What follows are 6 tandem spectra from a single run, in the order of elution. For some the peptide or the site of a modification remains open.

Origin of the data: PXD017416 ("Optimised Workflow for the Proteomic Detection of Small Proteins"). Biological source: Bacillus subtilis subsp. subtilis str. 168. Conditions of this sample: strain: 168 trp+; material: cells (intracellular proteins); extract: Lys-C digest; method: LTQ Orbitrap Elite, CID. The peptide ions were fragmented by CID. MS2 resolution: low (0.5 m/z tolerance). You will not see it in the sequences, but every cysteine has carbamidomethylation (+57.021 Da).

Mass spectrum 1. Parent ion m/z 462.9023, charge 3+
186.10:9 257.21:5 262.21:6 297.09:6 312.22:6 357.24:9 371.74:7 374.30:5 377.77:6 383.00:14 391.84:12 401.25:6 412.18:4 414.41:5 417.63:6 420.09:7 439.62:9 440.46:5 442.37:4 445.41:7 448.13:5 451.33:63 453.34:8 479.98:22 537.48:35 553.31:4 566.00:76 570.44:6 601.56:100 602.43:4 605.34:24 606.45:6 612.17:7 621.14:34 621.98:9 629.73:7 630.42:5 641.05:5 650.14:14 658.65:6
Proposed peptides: none found
Measured neutral mass: 1385.685 Da

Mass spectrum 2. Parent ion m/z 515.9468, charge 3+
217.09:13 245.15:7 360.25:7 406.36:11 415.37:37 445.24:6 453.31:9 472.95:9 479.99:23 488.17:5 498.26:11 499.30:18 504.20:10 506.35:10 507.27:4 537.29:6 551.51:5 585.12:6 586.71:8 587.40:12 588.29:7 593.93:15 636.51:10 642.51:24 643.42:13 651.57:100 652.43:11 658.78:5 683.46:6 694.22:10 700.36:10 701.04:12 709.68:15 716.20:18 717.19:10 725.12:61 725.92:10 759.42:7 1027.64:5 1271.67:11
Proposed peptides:
1. PFDIDEIRDAVKK 0.90
Theoretical neutral mass: 1544.8199 Da
Precursor error: -0.8 ppm
Bonds covered: 11 of 12
Measured neutral mass: 1544.819 Da
Peak labels:
217.09 13 a2+
245.15 7 b2+
360.25 7 b3+
406.36 11 y7-H2O++ or b7-H2O++
415.37 37 y7++
445.24 6 y4+
453.31 9 ?
472.95 9 b4+
479.99 23 y8++
488.17 5 ?
498.26 11 ?
499.30 18 ?
504.20 10 ?
506.35 10 ?
507.27 4 ?
537.29 6 y9++
551.51 5 b9++
585.12 6 ?
586.71 8 b10++
587.40 12 ?
588.29 7 ?
593.93 15 y10++
636.51 10 b11++
642.51 24 ?
643.42 13 ?
651.57 100 y11++
652.43 11 ?
658.78 5 ?
683.46 6 ?
694.22 10 ?
700.36 10 b12++
701.04 12 ?
709.68 15 ?
716.20 18 y6+
717.19 10 ?
725.12 61 y12++
725.92 10 ?
759.42 7 ?
1027.64 5 ?
1271.67 11 b11+

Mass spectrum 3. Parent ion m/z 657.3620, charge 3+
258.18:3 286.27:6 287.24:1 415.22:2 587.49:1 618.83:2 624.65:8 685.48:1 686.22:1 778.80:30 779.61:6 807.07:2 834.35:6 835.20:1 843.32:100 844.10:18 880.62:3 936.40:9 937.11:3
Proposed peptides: unidentified
Measured neutral mass: 1969.064 Da

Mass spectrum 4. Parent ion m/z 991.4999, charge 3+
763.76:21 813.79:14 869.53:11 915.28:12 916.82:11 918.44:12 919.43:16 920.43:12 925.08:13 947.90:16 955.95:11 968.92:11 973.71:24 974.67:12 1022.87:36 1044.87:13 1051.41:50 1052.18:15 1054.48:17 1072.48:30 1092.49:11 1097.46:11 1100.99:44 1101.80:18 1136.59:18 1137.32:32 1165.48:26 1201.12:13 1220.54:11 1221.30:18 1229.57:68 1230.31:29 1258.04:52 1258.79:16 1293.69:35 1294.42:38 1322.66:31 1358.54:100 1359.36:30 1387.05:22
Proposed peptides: no confident match
Measured neutral mass: 2971.478 Da

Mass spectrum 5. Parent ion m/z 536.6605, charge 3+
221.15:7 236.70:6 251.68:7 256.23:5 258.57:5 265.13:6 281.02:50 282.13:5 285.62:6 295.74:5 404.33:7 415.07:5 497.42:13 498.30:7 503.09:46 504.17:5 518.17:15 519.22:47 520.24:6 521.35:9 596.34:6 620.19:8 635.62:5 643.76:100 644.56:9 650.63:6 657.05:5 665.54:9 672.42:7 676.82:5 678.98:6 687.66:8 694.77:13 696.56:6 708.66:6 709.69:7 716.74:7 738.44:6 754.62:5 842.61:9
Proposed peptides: unidentified
Measured neutral mass: 1606.960 Da

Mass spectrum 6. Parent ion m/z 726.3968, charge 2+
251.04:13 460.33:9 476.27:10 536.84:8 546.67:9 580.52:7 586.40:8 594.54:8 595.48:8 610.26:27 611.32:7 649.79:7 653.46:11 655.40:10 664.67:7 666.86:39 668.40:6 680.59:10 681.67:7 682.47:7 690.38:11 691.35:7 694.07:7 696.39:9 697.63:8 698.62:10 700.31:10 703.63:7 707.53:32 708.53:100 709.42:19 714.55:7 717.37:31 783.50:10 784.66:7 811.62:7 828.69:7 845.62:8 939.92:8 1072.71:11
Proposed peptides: unidentified
Measured neutral mass: 1450.779 Da